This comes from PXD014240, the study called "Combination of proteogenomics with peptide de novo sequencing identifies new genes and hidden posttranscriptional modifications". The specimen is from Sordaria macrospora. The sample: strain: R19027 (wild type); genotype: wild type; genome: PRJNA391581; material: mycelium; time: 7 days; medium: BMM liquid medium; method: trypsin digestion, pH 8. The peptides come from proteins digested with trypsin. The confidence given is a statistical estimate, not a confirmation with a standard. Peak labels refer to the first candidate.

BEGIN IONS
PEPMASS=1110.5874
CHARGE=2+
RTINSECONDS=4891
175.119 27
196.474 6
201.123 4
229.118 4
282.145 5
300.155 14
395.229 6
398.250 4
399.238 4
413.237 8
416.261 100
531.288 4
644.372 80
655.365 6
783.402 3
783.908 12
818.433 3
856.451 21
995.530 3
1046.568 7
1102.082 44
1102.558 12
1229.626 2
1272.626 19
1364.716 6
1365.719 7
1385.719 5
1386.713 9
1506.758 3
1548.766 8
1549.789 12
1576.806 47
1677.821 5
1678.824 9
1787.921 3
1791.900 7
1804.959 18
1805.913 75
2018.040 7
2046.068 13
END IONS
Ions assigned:
  175.12 y1
  416.26 y3
  531.29 y4
  644.37 y5
  856.45 y7
  783.40 y12²⁺
  229.12 b2
  300.16 b3
  413.24 b4
  655.37 b6
  818.43 b7
  1364.72 b11
  1576.81 b13
  2046.07 b17
  398.25 y3-H2O
  399.24 y3-NH3
  995.53 y8-NH3
  1272.63 y10-NH3
  1385.72 y11-NH3
  1548.77 y12-NH3
  1677.82 y13-NH3
  282.15 b3-H2O
  395.23 b4-H2O
  201.12 a2
  1365.72 b11 M+1
  1678.82 y13-NH3 M+1
Candidate: EVALLEYIYNRPDIDQLR (very strong, 99%)
Mods: none; Error: +0.7 ppm; Bonds covered: 10 of 17; Source protein: catechol O-methyltransferase (SMACR_03043, A0A8S8ZNT0); Taxon: Sordaria macrospora